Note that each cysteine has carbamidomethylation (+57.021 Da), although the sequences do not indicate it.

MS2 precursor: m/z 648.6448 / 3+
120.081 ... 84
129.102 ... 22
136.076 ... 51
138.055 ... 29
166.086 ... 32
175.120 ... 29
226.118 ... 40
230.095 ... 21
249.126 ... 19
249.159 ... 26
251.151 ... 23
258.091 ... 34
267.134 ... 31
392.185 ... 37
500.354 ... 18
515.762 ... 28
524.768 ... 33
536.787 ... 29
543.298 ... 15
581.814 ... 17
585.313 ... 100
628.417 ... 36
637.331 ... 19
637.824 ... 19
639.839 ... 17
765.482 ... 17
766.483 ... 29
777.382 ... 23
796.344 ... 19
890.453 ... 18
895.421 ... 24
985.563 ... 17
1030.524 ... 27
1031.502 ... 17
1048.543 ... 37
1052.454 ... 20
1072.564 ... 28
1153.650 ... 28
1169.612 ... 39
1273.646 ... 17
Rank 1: LHNFHQLSAPQPCFTF (confidence 90%)
PTMs: only the fixed ones
Chemical formula: C90H126N24O23S
Monoisotopic mass: 1942.9148 Da
Mass error: -1.2 ppm
Share of listed intensity explained: 35%
Backbone bonds with an ion: 7 of 15
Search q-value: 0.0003
Termini: one end was not made by the enzyme
Peak identities: 120.081 imm(F) | 166.086 y1 | 249.126 y2-H2O | 251.151 b2 | 267.134 y2 | 515.762 b9-H2O(2+) | 524.768 b9(2+) | 637.331 b11(2+) | 777.382 b6 | 890.453 b7 | 1030.524 b9-H2O | 1031.502 b9-NH3 | 1048.543 b9 | 1273.646 b11

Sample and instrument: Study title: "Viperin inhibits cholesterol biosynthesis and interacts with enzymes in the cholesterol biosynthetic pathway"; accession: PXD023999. The sample comes from Homo sapiens. Sample details: strain: HEK293T; material: cells; genotype: 3x-FLAG-viperin overexpression; treatment: anti-FLAG pull-down; extract: anti-FLAG immunoprecipitation. The digestion used trypsin. Instrument and fragmentation method: Orbitrap Fusion, HCD.